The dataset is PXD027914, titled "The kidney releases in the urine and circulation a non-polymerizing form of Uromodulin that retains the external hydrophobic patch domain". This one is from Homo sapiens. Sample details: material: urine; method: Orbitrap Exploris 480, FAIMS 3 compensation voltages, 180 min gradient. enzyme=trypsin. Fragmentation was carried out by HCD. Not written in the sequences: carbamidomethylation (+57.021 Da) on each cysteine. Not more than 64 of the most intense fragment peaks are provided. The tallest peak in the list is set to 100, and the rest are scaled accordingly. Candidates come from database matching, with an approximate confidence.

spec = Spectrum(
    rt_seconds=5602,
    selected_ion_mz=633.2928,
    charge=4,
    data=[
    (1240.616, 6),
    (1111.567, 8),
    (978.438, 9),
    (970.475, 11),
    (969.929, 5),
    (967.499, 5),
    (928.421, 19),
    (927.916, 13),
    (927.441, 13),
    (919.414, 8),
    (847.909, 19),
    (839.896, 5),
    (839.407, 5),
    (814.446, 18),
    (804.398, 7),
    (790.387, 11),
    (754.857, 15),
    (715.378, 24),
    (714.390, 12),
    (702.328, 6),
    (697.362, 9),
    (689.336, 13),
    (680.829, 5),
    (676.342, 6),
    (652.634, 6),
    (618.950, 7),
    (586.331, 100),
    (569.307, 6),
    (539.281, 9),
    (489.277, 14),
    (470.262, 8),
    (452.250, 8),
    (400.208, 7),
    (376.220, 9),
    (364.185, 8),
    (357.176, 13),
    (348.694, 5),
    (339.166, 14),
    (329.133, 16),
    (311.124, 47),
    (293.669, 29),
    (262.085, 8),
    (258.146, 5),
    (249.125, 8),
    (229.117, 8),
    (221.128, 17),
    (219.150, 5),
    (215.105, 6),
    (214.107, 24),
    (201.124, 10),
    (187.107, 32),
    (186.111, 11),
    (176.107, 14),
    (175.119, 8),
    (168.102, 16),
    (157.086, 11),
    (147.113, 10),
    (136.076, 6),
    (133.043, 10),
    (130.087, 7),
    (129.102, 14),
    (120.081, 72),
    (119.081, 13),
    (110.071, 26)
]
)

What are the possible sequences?
1. RGDVFTCSVMHEALHNHYTQK: 90%

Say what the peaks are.
120.081 = Imm-F; 110.071 = Imm-H; 928.421 = b16(2+) iso1; 847.909 = y14(2+); 754.857 = y12(2+); 129.102 = y1-18; 689.336 = y11(2+); 927.916 = b16(2+); 927.441 = y7; 790.387 = y6; 133.043 = Imm-C(cam); 147.113 = y1; 539.281 = y4; 376.220 = y3; 978.438 = y16(2+); 1111.567 = y9; 919.414 = b16-17(2+); 618.950 = b16(3+); 130.087 = y1-17; 804.398 = y13(2+); 652.634 = y16(3+); 1240.616 = y10; 676.342 = b6; 136.076 = Imm-Y; 258.146 = y2-17; 969.929 = y16-17(2+); 680.829 = y11-17(2+); 839.407 = y14-17(2+)

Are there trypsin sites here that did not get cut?
1, after R1.

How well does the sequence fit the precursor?
Calculated m/z: 633.2983; error: -8.7 ppm.

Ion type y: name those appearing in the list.
y1, y3, y4, y6, y7, y9, y10, y11, y12, y13, y14 and y16.

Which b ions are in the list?
b6 and b16.